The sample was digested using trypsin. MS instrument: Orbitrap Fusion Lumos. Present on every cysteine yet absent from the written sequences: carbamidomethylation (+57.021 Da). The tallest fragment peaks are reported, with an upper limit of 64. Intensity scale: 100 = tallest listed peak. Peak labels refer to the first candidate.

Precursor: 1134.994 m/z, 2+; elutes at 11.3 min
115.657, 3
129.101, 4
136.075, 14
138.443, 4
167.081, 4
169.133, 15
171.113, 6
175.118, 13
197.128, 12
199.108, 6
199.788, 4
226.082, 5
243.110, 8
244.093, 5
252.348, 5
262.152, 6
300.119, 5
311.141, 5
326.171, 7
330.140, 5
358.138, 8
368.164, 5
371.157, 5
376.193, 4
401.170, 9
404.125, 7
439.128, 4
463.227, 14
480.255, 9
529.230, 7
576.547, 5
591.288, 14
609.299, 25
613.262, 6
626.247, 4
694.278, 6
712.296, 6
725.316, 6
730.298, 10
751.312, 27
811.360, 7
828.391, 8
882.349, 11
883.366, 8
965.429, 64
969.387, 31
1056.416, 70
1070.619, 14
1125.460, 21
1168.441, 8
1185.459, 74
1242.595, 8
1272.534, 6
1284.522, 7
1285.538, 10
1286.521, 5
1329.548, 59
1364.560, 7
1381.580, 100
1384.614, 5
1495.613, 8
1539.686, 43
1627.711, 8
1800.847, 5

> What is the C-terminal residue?
Arginine, R.

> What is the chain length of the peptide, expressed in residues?
The peptide is 22 residues long.

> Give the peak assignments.
175.118	y1 +R
480.255	y4 +GFT
609.299	y5 +E
811.360	y7 +SD
965.429	y9 +PG
1125.460	y10 +C
1272.534	y11 +F
1329.548	y12 +G
1539.686	y14 +PI
199.108	b2 +TP
401.170	b4 +SD
529.230	b6 +AG
730.298	b8 +NS
463.227	y4-NH3
591.288	y5-H2O
171.113	a2
243.110	int(AGN)
244.093	int(DAG)
300.119	int(PSD)
330.140	int(AGNS)
358.138	int(DAGN)
371.157	int(PSDA)

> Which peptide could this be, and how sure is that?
{"TPSDAGNSPIGFCPGSDEGFTR": "99%"}

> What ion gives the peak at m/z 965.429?
Assignment for m/z 965.429: y9, i.e. the last 9 residues (PGSDEGFTR), charge 1+.